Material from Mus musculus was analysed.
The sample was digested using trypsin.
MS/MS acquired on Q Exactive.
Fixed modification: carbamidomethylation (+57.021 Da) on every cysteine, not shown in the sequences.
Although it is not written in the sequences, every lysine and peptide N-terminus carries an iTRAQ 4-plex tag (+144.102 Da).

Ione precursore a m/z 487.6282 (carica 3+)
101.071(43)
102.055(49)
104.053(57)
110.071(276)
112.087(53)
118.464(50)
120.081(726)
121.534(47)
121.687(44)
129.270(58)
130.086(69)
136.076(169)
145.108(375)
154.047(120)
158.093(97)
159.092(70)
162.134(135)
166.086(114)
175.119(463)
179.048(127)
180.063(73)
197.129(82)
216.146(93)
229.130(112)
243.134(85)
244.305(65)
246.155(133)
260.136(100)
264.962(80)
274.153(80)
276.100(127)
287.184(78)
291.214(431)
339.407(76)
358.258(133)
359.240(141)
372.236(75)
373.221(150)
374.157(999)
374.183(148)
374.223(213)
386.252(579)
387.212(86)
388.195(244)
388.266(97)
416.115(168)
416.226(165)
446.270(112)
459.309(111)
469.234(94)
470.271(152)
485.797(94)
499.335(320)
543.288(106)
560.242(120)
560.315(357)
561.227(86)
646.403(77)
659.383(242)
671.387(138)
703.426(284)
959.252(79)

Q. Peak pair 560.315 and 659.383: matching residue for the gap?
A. The distance between the peaks is 99.068, which fits the residue mass of valine (V), 99.068.

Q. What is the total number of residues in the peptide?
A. Length: 13 residues.

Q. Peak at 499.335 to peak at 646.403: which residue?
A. gap=147.068; residue=phenylalanine (F); residue mass=147.068

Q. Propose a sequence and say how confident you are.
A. AAVLFGVVNTVAR
Posterior probability: 99%

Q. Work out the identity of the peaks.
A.
112.087 imm. R-NH3
120.081 imm. F
145.108 intact tag
158.093 y_1-NH3
175.119 y_1
216.146 b_1
229.130 y_2-NH3
246.155 y_2
287.184 b_2
358.258 a_3
386.252 b_3
446.270 y_4
499.335 b_4
543.288 y_5-NH3
560.315 y_5
646.403 b_5
659.383 y_6
703.426 b_6

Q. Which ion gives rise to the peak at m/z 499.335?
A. For m/z 499.335, the assignment is b_4: the first 4 residues (AAVL), charge 1+.

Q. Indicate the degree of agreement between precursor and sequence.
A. Error -0.4 ppm vs. calculated m/z 487.6284.

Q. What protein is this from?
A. Protein-cysteine N-palmitoyltransferase HHAT-like protein (Hhatl, Q9D1G3), residues 302 to 314.